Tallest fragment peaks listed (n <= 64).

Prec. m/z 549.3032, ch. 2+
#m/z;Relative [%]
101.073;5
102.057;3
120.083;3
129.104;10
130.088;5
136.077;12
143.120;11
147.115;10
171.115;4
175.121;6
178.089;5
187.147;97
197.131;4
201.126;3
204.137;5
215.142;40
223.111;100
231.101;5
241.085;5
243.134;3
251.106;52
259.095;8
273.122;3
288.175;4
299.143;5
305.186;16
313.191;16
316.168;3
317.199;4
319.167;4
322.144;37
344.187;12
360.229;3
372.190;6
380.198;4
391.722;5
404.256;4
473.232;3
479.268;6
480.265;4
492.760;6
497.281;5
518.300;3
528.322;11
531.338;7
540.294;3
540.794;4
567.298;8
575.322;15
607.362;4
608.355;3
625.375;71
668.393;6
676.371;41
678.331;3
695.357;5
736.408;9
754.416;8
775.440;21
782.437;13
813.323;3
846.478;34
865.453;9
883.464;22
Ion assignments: imm(E) at 102.057 | y1-18 at 129.104 | y1-17 at 130.088 | y1 at 147.115 | a2 at 187.147 | b2-18 at 197.131 | b2 at 215.142 | y6^2+ at 313.191 | b3 at 344.187 | y3 at 360.229 | internal PPAN at 380.198 | b4 at 473.232 | internal PPANV at 479.268 | y5 at 528.322 | precursor-18^2+ at 540.294 | precursor-17^2+ at 540.794 | y6 at 625.375 | y7-18 at 736.408 | y7 at 754.416 | y8-18 at 865.453 | y8 at 883.464
Top hit: TLEEPPANVK
Est. probability: 0.99
Formula: C48H80N12O17
Monoisotopic mass: 1096.5764 Da
Precursor mass error: +14.0 ppm
Intensity explained: 41%
Cleavages seen: 6 of 9
Measured neutral mass: 1096.592 Da
Another precursor seems to contribute: SYAVTGNVTGK (2+), giving y2 at 204.137 | b2 at 251.106 | y3 at 305.186 | b3 at 322.144 | y4 at 404.256 | y5 at 518.300 | y6 at 575.322 | y7 at 676.371 | y8 at 775.440 | y9 at 846.478

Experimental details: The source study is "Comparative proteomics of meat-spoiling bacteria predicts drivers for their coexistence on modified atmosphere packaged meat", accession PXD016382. Proteins were subjected to digestion with trypsin. Spectra from Q Exactive HF-X, fragmentation method HCD.